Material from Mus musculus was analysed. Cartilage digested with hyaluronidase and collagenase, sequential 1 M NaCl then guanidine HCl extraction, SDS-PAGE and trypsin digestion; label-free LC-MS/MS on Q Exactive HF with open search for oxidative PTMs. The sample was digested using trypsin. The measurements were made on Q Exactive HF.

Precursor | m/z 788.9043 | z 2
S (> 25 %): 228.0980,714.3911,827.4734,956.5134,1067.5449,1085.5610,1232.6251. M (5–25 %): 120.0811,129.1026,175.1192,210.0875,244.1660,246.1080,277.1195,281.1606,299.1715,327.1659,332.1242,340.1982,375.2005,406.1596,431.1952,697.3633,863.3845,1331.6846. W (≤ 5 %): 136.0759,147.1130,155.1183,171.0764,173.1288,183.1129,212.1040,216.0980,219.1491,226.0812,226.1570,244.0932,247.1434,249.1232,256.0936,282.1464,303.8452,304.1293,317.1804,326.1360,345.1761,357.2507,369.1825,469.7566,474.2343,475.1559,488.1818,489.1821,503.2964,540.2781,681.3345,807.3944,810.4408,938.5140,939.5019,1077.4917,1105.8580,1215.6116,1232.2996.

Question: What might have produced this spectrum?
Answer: GSTVFEELPNKAER
Assignment confidence: very high
Alternatives: none

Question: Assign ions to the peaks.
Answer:
120.0811,F immonium
175.1192,y1
212.1040,internal-PN
219.1491,internal-VF-CO
228.0980,b3-H2O
246.1080,b3
247.1434,internal-VF
249.1232,internal-FE-CO
277.1195,internal-FE
317.1804,a4
327.1659,b4-H2O
340.1982,internal-PNK
345.1761,b4
375.2005,y3
406.1596,internal-FEE
469.7566,y8-H2O^2
474.2343,b5-H2O
503.2964,y4
540.2781,internal-PNKAE
697.3633,y6-NH3
714.3911,y6
810.4408,y7-NH3
827.4734,y7
938.5140,y8-H2O
939.5019,y8-NH3
956.5134,y8
1067.5449,y9-H2O
1085.5610,y9
1215.6116,y10-NH3
1232.6251,y10
1331.6846,y11

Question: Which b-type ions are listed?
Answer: b3 and b4.

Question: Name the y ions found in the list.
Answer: y1, y3, y4, y6, y7, y8, y9, y10 and y11.

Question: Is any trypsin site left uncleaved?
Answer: 1 altogether: after K11.

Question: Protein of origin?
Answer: Lactotransferrin (Ltf, P08071), residues 229 to 242.